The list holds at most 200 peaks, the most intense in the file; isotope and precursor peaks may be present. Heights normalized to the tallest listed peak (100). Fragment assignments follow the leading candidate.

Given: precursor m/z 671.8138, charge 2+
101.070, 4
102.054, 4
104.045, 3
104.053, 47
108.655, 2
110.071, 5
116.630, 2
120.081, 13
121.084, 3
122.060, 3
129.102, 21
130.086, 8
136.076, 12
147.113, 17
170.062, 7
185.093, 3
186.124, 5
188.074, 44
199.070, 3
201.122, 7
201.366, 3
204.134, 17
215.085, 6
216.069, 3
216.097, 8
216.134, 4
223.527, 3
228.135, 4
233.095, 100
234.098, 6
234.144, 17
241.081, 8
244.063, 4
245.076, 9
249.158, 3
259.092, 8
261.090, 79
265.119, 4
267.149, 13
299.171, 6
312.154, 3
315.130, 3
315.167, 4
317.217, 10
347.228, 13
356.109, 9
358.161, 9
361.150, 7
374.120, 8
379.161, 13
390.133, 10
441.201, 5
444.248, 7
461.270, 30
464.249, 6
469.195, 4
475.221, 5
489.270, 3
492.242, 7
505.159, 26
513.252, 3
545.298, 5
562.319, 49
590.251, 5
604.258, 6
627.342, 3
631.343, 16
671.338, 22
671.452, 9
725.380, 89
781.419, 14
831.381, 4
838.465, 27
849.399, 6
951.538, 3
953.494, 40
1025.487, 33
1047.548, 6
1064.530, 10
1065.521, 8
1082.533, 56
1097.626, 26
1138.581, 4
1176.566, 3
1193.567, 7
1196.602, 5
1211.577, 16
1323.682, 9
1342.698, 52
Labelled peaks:
- a2, 233.10
- y6, 725.38
- b2, 261.09
- y9, 1082.53
- y5, 562.32
- immonium M, 104.05
- y8, 953.49
- y4, 461.27
- y7, 838.47
- b4, 505.16
- y1-H2O, 129.10
- y2, 234.14
- y1, 147.11
- y10, 1211.58
- YTN internal, 379.16
- y3, 347.23
- immonium Y, 136.08
- y9-H2O, 1064.53
- b3, 390.13
- EED-H2O internal, 356.11
- ED internal, 245.08
- EDI internal, 358.16
- EED internal, 374.12
- EE internal, 259.09
- y1-NH3, 130.09
- TN internal, 216.10
- EE-H2O internal, 241.08
- y10-H2O, 1193.57
- LS internal, 201.12
- YTN-H2O internal, 361.15
- y4-NH3, 444.25
- IYTN internal, 492.24
- a2 iso1, 234.10
- immonium E, 102.05
- y2-H2O, 216.13
- YT internal, 265.12
- NLS internal, 315.17
- NL internal, 228.14
Rank 1: MEEDIYTNLSK
Assignment confidence: secure
Modifications: none
Calculated mass: 1341.6122 Da
Precursor error: +0.6 ppm
Matched intensity: 65%
Backbone bonds with an ion: 10 of 10
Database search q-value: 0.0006

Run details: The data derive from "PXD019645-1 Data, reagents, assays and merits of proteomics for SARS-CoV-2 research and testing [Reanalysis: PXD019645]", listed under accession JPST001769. Digested with trypsin. Measurements were performed with Orbitrap Fusion Lumos as the instrument.